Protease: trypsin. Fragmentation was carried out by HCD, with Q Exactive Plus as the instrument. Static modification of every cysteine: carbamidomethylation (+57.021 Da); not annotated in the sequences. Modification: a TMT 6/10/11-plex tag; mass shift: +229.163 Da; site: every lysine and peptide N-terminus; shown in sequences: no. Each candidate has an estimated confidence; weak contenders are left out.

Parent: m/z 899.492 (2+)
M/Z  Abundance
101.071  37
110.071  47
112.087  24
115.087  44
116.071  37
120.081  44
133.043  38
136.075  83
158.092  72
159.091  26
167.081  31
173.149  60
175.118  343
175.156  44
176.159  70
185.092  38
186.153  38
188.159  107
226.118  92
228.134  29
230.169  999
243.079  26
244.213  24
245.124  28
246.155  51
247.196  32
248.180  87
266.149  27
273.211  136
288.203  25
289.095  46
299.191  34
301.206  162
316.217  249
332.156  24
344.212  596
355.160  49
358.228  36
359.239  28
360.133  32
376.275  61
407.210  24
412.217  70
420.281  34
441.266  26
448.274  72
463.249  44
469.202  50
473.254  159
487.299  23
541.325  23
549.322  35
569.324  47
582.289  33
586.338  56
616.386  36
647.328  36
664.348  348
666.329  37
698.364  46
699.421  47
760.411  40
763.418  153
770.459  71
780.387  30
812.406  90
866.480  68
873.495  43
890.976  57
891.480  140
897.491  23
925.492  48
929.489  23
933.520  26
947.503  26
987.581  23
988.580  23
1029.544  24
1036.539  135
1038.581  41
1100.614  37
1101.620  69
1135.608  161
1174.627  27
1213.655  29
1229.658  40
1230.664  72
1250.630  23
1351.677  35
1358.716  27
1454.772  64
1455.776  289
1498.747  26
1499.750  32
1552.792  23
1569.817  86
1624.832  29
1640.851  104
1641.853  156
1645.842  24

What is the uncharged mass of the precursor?
1796.969 Da. Working: subtract the proton mass 1.00728 from the m/z, then multiply by 2.

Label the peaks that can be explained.
y1+ +R 175.118, y2+ +L 288.203, y3+ +A 359.239, y4+ +Q 487.299, y5+ +C 647.328, y6+ +L 760.411, y7+ +L 873.495, y9+ +NI 1100.614, y10+ +E 1229.658, y12+ +PQ 1454.772, b1+ +N 344.212, b2+ +P 441.266, b3+ +Q 569.324, b4+ +E 698.364, b5+ +N 812.406, b6+ +I 925.492, b7+ +L 1038.581, y1-NH3+ 158.092, a1+ 316.217, a3+ 541.325, a6+ 897.491, p-NH3++ 890.976, internal-PQE 355.160, internal-CQA 360.133, internal-PQEN 469.202, internal-PQENI 582.289, Q immonium 101.071, R-NH3 immonium 112.087, C(cam) immonium 133.043, tag ion 230.169

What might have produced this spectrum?
1) NPQENILLCQALR 99%

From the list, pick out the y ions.
y1, y2, y3, y4, y5, y6, y7, y9, y10 and y12.

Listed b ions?
b1, b2, b3, b4, b5, b6 and b7.

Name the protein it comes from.
BRCA1-A complex subunit Abraxas 1 (Abraxas1, Q8BPZ8), residues 272 to 284.